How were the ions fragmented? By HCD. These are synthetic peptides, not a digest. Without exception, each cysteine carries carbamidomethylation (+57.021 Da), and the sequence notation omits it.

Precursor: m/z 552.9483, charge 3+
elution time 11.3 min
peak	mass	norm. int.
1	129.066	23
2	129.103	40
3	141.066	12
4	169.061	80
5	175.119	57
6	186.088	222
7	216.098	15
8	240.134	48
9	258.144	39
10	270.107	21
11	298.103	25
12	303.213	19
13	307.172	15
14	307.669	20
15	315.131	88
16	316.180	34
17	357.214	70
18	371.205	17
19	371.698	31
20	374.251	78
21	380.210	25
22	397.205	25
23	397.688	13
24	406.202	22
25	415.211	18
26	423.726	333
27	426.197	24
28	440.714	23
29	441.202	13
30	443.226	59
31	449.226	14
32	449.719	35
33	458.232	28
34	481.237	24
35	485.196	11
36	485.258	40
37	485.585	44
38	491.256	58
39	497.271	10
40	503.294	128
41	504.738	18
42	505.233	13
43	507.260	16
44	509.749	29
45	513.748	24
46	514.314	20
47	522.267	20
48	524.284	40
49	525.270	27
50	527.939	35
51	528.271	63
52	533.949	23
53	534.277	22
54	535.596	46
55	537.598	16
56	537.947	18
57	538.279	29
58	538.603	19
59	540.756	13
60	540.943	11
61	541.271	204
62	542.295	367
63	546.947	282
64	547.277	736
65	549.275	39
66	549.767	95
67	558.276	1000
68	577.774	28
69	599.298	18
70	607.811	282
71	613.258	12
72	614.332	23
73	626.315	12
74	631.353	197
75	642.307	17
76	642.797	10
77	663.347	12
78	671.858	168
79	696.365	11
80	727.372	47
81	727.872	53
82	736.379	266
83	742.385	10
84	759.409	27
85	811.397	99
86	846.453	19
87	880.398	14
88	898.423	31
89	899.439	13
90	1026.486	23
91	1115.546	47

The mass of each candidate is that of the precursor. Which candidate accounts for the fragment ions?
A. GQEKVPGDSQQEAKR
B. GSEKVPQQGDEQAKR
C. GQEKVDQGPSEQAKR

Answer: A (GQEKVPGDSQQEAKR). b and y ions that find a matching peak: 28 for A, 8 for B and 17 for C.

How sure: 99%
Peak labels: y1 175.119, y2 303.213, y3 374.251, y4 503.294, y5 631.353, y5++ 316.180, y6 759.409, y6++ 380.210, y7++ 423.726, y8++ 481.237, y9++ 509.749, y10 1115.546, y10++ 558.276, y11++ 607.811, y12++ 671.858, y13++ 736.379, y13+++ 491.256, b2 186.088, b3 315.131, b4 443.226, b5 542.295, b7 696.365, b8 811.397, b8++ 406.202, b9 898.423, b9++ 449.719, b10 1026.486, b10++ 513.748, b11++ 577.774, y5-NH3 614.332, y5-H2O++ 307.172, y5-NH3++ 307.669, y6-NH3 742.385, y6-H2O++ 371.205, y6-NH3++ 371.698, y7-NH3++ 415.211, y10-H2O++ 549.275, y10-NH3++ 549.767, y11-NH3++ 599.298, y12-NH3++ 663.347, y13-H2O++ 727.372, y13-NH3++ 727.872, b2-NH3 169.061, b3-NH3 298.103, b4-NH3 426.197, b5-H2O 524.284, b5-NH3 525.270, b8-NH3++ 397.688, b9-H2O++ 440.714, b9-NH3++ 441.202, b10-H2O++ 504.738, b10-NH3++ 505.233, precursor-H2O+++ 546.947, precursor-NH3+++ 547.277, int. SQ 216.098, int. EK-H2O 240.134, int. EK 258.144, int. PGD 270.107, int. EKV 357.214, int. PGDSQQ 613.258